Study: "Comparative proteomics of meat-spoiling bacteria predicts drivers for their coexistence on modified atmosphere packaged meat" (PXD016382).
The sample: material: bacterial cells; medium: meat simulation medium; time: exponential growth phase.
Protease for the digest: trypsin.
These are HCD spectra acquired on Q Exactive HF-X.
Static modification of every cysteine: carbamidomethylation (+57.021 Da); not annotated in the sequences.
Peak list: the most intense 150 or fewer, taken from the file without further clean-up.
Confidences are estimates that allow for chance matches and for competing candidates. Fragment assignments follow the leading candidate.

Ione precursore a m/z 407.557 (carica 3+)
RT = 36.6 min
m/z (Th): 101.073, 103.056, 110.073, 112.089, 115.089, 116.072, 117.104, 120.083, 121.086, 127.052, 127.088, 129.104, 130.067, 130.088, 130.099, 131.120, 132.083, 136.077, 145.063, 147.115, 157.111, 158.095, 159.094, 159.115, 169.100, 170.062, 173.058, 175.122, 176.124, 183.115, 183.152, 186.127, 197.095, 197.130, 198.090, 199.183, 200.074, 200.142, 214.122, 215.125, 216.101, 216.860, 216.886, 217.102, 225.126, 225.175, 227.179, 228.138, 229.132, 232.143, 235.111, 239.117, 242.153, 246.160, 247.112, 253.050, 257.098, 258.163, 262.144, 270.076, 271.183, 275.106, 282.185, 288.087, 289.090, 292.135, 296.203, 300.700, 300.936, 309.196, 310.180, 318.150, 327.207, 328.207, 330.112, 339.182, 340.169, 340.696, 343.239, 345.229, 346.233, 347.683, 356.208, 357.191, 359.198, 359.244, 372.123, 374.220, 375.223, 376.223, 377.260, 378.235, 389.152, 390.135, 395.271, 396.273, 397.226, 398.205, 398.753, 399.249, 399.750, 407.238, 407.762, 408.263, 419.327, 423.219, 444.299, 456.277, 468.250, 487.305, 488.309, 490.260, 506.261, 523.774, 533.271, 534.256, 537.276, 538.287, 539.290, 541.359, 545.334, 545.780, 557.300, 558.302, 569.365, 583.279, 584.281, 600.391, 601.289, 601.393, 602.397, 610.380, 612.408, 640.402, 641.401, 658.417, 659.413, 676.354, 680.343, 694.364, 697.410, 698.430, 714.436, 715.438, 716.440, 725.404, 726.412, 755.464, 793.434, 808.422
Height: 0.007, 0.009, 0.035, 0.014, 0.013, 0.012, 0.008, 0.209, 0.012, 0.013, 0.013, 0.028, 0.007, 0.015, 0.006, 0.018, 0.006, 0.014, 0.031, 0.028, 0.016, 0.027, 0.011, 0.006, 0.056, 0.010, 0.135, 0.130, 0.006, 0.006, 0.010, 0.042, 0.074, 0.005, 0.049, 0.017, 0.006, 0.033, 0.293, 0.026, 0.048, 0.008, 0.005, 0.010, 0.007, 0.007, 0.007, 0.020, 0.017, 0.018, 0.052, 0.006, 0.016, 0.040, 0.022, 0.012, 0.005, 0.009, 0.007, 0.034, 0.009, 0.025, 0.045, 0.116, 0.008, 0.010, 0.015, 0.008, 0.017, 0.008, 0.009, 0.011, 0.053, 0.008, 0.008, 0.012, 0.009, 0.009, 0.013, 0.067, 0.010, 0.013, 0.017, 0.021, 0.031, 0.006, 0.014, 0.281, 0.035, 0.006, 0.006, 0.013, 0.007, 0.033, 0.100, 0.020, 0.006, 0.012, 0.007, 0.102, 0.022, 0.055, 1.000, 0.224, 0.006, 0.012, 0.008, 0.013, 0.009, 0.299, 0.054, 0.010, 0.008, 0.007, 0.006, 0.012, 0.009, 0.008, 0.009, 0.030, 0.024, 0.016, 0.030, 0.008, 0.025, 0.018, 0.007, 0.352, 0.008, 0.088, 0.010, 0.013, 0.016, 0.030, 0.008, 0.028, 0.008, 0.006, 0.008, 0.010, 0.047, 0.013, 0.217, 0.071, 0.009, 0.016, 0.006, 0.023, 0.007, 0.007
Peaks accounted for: y1 (147.115) | y2 (262.144) | y3 (359.198) | y5 (557.300) | y6 (694.364) | y6(2+) (347.683) | y7 (793.434) | y8(2+) (490.260) | b2 (242.153) | y1-H2O (129.104) | y1-NH3 (130.088) | y5-H2O (539.290) | y6-H2O (676.354) | y9-NH3(2+) (545.780) | b2-NH3 (225.126) | immonium Q (101.073) | immonium H (110.073) | immonium W (159.094) | y5+i (558.302)
Hits:
#1 IQWVHPTPDK | probable, 90%
PTMs: none
Elemental formula: C57H85N15O15
Theoretical neutral mass: 1219.6350 Da
Intensity explained: 5%
Measured neutral mass: 1219.649 Da
Residues the ladder does not order: I1-Q2, P6-T7
Further peaks fit a co-eluting peptide: VNLIQAR (2+), giving y1 (175.122) | b2 (214.122) | y2 (246.160) | b3 (327.207) | y3 (374.220) | y4 (487.305) | y5 (600.391) | y6 (714.436)